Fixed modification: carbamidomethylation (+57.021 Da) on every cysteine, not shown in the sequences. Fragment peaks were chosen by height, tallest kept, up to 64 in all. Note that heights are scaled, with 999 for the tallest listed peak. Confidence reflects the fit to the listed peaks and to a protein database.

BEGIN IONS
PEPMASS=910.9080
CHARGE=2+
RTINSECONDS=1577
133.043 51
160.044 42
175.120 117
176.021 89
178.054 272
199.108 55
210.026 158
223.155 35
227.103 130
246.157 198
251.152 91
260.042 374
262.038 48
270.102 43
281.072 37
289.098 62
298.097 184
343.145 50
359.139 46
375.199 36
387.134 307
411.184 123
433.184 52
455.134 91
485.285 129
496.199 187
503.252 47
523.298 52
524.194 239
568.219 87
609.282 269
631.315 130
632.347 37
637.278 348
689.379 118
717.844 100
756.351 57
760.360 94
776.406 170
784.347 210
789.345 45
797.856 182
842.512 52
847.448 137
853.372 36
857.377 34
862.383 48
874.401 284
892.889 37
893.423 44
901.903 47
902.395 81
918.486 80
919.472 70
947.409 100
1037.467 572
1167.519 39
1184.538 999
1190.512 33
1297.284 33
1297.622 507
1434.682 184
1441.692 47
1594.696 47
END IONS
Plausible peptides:
- PECHLFYNEQQEAR	0.99
Formula: C78H113N23O26S; Precursor error: +3.7 ppm; Intensity explained: 71%; Protein's organism: Homo sapiens; Observed mass: 1819.801 Da
Interpreted peaks:
m/z 175.120: y1
m/z 246.157: y2
m/z 375.199: y3
m/z 631.315: y5
m/z 760.360: y6
m/z 874.401: y7
m/z 1037.467: y8
m/z 1184.538: y9
m/z 1297.622: y10
m/z 1434.682: y11
m/z 717.844: y11(2+)
m/z 797.856: y12(2+)
m/z 862.383: y13(2+)
m/z 227.103: b2
m/z 387.134: b3
m/z 524.194: b4
m/z 637.278: b5
m/z 784.347: b6
m/z 947.409: b7
m/z 857.377: y7-NH3
m/z 1167.519: y9-NH3
m/z 789.345: y12-NH3(2+)
m/z 853.372: y13-H2O(2+)
m/z 199.108: a2
m/z 359.139: a3
m/z 496.199: a4
m/z 609.282: a5
m/z 756.351: a6
m/z 901.903: precursor-H2O(2+)
m/z 902.395: precursor-NH3(2+)
m/z 223.155: internal-HL-CO
m/z 251.152: internal-HL
m/z 270.102: internal-CH-CO
m/z 298.097: internal-CH
m/z 411.184: internal-CHL
m/z 133.043: imm. C(cam)

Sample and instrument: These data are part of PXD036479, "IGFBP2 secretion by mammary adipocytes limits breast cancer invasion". Organism of origin: Homo sapiens. Recorded for this sample: material: conditioned medium; extract: GFP-trap immunoprecipitation after DTBP cross-linking. Proteolysis: trypsin. The fragmentation method was HCD, and the measurements were made on Q Exactive HF.